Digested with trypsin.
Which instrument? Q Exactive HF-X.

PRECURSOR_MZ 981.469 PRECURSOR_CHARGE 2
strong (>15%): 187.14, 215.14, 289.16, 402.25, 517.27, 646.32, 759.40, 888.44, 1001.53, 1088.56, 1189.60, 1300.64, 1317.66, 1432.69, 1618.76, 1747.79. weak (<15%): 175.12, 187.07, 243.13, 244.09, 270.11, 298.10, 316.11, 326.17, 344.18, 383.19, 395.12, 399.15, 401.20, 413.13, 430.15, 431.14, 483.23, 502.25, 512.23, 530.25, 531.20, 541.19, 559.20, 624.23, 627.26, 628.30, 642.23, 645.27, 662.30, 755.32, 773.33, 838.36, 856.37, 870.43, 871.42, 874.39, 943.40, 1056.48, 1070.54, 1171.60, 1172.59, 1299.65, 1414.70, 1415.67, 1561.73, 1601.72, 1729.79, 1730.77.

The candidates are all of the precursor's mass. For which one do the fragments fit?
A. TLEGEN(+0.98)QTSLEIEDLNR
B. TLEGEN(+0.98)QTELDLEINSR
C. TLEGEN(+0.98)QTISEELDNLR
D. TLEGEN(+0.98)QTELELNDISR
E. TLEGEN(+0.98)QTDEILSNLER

A: TLEGEN(+0.98)QTSLEIEDLNR.

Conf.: 0.99
Peaks accounted for: 175.12 -> y1; 187.07 -> int. EG; 187.14 -> a2; 215.14 -> b2; 243.13 -> int. LE; 244.09 -> int. N(+0.98)Q; 289.16 -> y2; 298.10 -> int. EGE-H2O; 316.11 -> int. EGE; 326.17 -> b3-H2O; 344.18 -> b3; 383.19 -> b4-H2O; 401.20 -> b4; 402.25 -> y3; 430.15 -> int. GEN(+0.98)Q; 431.14 -> int. EGEN(+0.98); 502.25 -> a5; 512.23 -> b5-H2O; 517.27 -> y4; 530.25 -> b5; 627.26 -> b6-H2O; 628.30 -> y5-H2O; 645.27 -> b6; 646.32 -> y5; 755.32 -> b7-H2O; 759.40 -> y6; 773.33 -> b7; 856.37 -> b8-H2O; 870.43 -> y7-H2O; 871.42 -> y7-NH3; 888.44 -> y7; 943.40 -> b9-H2O; 1001.53 -> y8; 1056.48 -> b10-H2O; 1070.54 -> y9-H2O; 1088.56 -> y9; 1171.60 -> y10-H2O; 1172.59 -> y10-NH3; 1189.60 -> y10; 1299.65 -> y11-H2O; 1300.64 -> y11-NH3; 1317.66 -> y11; 1415.67 -> y12-NH3; 1432.69 -> y12; 1561.73 -> y13; 1601.72 -> y14-NH3; 1618.76 -> y14; 1729.79 -> y15-H2O; 1730.77 -> y15-NH3; 1747.79 -> y15